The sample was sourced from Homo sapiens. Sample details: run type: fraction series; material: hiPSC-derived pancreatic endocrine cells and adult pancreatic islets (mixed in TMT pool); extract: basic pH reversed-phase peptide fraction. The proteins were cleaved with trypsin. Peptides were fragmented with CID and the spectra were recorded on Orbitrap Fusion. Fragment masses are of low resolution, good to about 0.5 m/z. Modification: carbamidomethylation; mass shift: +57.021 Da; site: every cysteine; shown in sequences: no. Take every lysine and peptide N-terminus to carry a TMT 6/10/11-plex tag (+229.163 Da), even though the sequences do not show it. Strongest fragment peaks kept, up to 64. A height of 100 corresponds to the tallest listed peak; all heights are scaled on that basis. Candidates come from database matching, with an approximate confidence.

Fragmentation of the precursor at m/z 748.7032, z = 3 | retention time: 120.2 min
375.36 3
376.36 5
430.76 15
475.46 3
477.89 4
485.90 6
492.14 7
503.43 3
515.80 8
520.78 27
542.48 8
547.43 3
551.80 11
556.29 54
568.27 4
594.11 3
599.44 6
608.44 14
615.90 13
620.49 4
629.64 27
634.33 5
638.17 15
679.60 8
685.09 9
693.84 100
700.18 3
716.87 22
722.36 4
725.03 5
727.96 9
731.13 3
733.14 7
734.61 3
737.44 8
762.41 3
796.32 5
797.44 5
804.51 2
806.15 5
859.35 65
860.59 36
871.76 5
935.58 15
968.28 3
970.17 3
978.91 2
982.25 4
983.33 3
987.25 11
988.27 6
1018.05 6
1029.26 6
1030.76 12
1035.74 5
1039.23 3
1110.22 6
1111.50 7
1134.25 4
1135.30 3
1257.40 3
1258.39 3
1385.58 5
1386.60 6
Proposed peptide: HWNEWGAFQPQMQSLR
Probability correct: 0.99
Mods: only the fixed ones
Share of listed intensity explained: 22%
Backbone bonds with an ion: 9 of 15
Neutral mass: 2243.088 Da
Annotated peaks:
* 859.35 = y7+
* 629.64 = b8++
* 935.58 = b13++
* 796.32 = b4+
* 806.15 = b11++
* 634.33 = y5+
* 1035.74 = b15++
* 1385.58 = b9+
* 725.03 = y12++
* 503.43 = y4+
* 762.41 = y6+
* 375.36 = y3+
* 978.91 = b14++